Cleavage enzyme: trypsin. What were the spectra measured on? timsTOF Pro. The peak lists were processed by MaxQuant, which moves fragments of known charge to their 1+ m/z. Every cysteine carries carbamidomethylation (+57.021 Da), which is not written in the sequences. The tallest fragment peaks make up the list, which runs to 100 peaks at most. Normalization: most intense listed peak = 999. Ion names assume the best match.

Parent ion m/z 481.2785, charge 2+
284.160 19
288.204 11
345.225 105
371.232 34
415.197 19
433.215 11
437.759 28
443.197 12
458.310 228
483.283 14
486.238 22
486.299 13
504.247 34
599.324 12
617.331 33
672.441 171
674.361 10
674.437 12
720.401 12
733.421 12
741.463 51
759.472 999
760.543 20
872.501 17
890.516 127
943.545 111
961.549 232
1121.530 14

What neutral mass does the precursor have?
M = (m/z − 1.00728) × 2 = 960.542 Da.

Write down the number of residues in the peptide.
8 residues in total.

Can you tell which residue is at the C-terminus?
Arginine [R].

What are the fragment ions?
288.204 is y2, 345.225 is y3, 458.310 is y4, 672.441 is y5, 759.472 is y6, 890.516 is y7, 504.247 is b4, 617.331 is b5, 674.361 is b6, 741.463 is y6-H2O, 371.232 is y6-H2O²⁺, 872.501 is y7-H2O, 486.238 is b4-H2O, 599.324 is b5-H2O, 961.549 is precursor, 433.215 is internal MSK[+86.0368]

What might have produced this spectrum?
AMSK[+86.0368]LGLR
Posterior probability: 90%